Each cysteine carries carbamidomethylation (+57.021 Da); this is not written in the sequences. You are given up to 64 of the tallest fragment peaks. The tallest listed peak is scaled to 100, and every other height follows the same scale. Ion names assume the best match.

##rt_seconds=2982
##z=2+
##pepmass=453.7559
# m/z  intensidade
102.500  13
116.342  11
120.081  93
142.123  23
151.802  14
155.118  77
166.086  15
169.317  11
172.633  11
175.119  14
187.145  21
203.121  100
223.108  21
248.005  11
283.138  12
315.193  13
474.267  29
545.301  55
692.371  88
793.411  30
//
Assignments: 120.081 -> imm. F, 175.119 -> y1, 187.145 -> a2, 474.267 -> y4, 545.301 -> y5, 692.371 -> y6, 793.411 -> y7
Best hit: LTFAGIER
Est. probability: 99%
Molecular formula: C41H67N11O12 | Protein: Dihydrolipoyllysine-residue succinyltransferase component of 2-oxoglutarate dehydrogenase complex (odhB, A0AAP3YAN4) | Taxon: Bacillus amyloliquefaciens | Residues whose order the peaks leave open: G5-E7

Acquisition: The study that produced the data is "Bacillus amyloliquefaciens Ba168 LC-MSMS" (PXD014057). The biological material was derived from Bacillus amyloliquefaciens. The sample: strain: Ba168 (CGMCC 6462); material: culture supernatant proteins; medium: inorganic nitrogen medium (glucose, ammonium sulfate); time: 72 h; extract: ammonium sulfate precipitate, tryptic digest. The proteins were cleaved with trypsin. Acquired on Q Exactive.